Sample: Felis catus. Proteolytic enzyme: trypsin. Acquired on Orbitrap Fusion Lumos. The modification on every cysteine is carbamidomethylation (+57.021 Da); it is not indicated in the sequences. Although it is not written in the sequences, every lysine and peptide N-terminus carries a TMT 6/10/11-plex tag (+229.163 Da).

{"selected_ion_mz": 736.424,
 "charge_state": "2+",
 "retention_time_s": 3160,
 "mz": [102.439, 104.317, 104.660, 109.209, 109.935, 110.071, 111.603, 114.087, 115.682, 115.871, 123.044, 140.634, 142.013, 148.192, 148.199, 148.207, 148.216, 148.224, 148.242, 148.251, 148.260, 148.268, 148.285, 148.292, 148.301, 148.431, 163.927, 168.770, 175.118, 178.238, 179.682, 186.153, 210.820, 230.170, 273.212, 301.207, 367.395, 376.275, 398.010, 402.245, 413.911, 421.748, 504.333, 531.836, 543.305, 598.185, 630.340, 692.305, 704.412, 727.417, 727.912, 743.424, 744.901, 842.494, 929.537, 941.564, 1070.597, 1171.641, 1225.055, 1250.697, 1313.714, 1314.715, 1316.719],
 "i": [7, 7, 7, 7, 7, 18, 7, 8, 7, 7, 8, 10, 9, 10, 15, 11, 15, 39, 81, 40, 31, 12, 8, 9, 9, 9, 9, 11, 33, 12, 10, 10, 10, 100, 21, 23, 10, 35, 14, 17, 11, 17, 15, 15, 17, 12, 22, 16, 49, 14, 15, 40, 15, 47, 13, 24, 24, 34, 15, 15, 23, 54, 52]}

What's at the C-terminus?
Arginine, symbol R.

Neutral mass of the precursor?
1470.833 Da [(m/z − 1.00728) × 2].

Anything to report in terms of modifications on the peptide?
No reportable modification.

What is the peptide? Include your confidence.
AGNASLVVEQVR
Match confidence: 99%

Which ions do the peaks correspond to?
y1 175.12; tag ion 230.17; a1 273.21; b1 301.21; y3 402.25; b4 543.31; b5 630.34; p-H2O^2 727.42; p-NH3^2 727.91; b6 743.42; b7 842.49; y8 929.54; b8 941.56; b9 1070.60; y11 1171.64